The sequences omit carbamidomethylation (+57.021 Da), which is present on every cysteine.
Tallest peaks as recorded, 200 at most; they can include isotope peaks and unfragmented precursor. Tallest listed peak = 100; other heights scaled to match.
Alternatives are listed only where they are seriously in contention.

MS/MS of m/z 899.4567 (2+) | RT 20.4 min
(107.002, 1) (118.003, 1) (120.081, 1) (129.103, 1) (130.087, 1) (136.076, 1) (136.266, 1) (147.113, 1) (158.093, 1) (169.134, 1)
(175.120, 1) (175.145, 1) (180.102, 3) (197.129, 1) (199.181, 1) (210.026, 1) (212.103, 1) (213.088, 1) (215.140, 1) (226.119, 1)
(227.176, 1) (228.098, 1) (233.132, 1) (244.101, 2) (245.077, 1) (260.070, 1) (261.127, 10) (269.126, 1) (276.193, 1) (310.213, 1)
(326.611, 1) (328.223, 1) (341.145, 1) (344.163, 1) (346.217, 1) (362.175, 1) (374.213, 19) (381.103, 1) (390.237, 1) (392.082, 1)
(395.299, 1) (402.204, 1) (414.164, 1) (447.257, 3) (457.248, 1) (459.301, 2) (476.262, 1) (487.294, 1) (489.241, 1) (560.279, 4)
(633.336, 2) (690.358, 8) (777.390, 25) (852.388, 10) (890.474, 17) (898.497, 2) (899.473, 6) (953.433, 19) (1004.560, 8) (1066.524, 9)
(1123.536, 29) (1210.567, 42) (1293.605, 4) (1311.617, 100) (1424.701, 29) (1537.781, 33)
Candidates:
* LM[Oxidation]LITSGLTYEADAQR (99%)
Calculated mass: 1796.8979 Da | Error: +0.6 ppm | Cleavages seen: 12 of 15 | Taxon: Toxoplasma gondii | Observed mass: 1796.899 Da | Order taken from the database: L1-M2, Y10-E11, A14-Q15
Interpreted peaks:
| m/z | ion |
|---|---|
| 136.076 | imm. Y |
| 158.093 | y1-NH3 |
| 175.120 | y1 |
| 197.129 | b2-CH4SO |
| 199.181 | int LI-CO |
| 215.140 | int IT |
| 227.176 | int LI |
| 233.132 | a2 |
| 261.127 | b2 |
| 310.213 | b3-CH4SO |
| 328.223 | int LIT |
| 346.217 | a3 |
| 374.213 | b3 |
| 459.301 | a4 |
| 487.294 | b4 |
| 489.241 | y4 |
| 560.279 | y5 |
| 852.388 | y7 |
| 953.433 | y8 |
| 1066.524 | y9 |
| 1123.536 | y10 |
| 1210.567 | y11 |
| 1293.605 | y12-H2O |
| 1311.617 | y12 |
| 1424.701 | b13 |
| 1537.781 | y14 |

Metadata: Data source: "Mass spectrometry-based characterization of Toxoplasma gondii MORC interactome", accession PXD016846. The study covers Toxoplasma gondii RH and Toxoplasma gondii PRU. The study asks which proteins bind the Toxoplasma gondii MORC protein, a transcriptional repressor of sexual commitment. HA-Flag-tagged MORC was affinity purified from tachyzoites of two strains (RH and Pru, both lacking ku80), and the co-purified proteins were separated by gel and identified by tandem mass spectrometry. Experimental condition: genotype: HA-Flag-tagged MORC, ku80 knockout; material: parasite cell extract, affinity purified eluate gel band; treatment: anti-FLAG pull-down of MORC. The sample was digested using trypsin.